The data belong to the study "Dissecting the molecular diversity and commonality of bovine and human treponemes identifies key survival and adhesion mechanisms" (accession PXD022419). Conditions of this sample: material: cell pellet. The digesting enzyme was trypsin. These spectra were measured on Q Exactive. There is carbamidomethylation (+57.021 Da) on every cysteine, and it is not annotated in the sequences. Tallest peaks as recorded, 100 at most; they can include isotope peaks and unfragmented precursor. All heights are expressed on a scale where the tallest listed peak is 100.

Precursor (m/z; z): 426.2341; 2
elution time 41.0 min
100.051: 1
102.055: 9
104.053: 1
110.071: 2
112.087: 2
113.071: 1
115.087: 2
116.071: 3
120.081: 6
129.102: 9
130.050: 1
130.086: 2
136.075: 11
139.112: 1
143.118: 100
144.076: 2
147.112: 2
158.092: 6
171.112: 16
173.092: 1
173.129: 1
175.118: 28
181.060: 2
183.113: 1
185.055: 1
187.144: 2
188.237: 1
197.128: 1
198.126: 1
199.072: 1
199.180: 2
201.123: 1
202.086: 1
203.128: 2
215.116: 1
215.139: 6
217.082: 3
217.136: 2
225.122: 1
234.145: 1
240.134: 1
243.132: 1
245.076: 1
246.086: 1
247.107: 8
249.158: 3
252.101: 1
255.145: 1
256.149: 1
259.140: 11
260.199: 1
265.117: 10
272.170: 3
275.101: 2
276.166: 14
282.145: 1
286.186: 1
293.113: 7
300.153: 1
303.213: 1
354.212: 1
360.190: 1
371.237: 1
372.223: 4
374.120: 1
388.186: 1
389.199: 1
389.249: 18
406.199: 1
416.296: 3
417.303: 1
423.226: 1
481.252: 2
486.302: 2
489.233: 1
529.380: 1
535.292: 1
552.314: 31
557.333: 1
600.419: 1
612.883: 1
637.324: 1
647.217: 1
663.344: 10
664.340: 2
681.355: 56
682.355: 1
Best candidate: GIEYLTR, 99%
Modified residues: none; Elemental formula: C38H62N10O12; Theoretical neutral mass: 850.4549 Da; Precursor error: -1.4 ppm; Explained intensity: 81%; Bonds covered: 5 of 6; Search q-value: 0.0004; Protein match: Ig-like domain-containing protein (HMPREF9195_01375, A0AA87TGB8); Protein positions: 1668-1674; Neutral mass: 850.454 Da; Stretches of unproven order: G1-I2
Peak assignments: 143.118 [a2], 681.355 [y5], 552.314 [y4], 175.118 [y1], 389.249 [y3], 171.112 [b2], 276.166 [y2], 259.140 [y2-NH3], 136.075 [Imm-Y], 663.344 [y5-H2O], 265.117 [int(EY-CO)], 102.055 [Imm-E], 293.113 [int(EY)], 158.092 [y1-NH3], 215.139 [int(LT)], 372.223 [y3-NH3], 187.144 [int(LT-CO)], 112.087 [Imm-R-NH3], 275.101 [int(EY-H2O)], 300.153 [b3], 388.186 [int(IEY-H2O)], 197.128 [int(LT-H2O)], 225.122 [int(IE-H2O)], 535.292 [y4-NH3], 243.132 [int(IE)], 406.199 [int(IEY)], 682.355 [y5 isotope], 282.145 [b3-H2O], 371.237 [y3-H2O]